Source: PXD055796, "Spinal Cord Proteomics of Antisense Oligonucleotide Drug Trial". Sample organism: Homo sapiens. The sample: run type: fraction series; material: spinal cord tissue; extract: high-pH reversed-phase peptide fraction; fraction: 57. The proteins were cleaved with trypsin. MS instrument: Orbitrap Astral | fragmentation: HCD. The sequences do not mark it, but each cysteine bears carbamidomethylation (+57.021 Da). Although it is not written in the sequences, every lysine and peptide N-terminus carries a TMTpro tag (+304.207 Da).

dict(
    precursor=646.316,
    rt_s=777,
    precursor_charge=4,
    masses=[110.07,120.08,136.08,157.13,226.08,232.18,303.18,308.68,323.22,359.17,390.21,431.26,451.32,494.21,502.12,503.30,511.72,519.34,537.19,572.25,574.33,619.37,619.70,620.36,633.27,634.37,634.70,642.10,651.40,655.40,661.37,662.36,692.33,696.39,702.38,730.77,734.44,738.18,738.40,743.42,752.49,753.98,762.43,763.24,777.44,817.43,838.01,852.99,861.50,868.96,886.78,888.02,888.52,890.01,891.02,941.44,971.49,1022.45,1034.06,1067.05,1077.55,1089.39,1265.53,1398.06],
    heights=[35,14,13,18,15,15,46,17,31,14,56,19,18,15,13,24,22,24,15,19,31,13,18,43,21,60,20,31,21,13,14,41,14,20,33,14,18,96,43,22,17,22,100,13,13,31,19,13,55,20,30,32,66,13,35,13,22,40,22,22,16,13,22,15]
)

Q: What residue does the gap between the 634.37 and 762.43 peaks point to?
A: The residue mass of glutamine (Q) is 128.06, which matches the gap of 128.06.

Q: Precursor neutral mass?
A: The calculation (m/z − 1.00728) × 4 returns 2581.235 Da.

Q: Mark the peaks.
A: 303.18 is y2+ +QR | 390.21 is y3+ +S | 574.33 is y5+ +AL | 702.38 is y6+ +Q | 1022.45 is y8+ +CC | 511.72 is y8++ | 1265.53 is y10+ +DQ | 633.27 is y10++ | 519.34 is b2+ +TL | 634.37 is b3+ +D | 762.43 is b4+ +Q | 861.50 is b5+ +V

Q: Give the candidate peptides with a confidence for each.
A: TLDQVLEDVDQCCQALSQR (very strong)

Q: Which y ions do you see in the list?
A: y2, y3, y5, y6, y8 and y10.

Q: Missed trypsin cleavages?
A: Missed cleavages: none.

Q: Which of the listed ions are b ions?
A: b2, b3, b4 and b5.

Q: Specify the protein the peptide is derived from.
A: Metaxin-2 (MTX2, O75431), residues 178 to 196.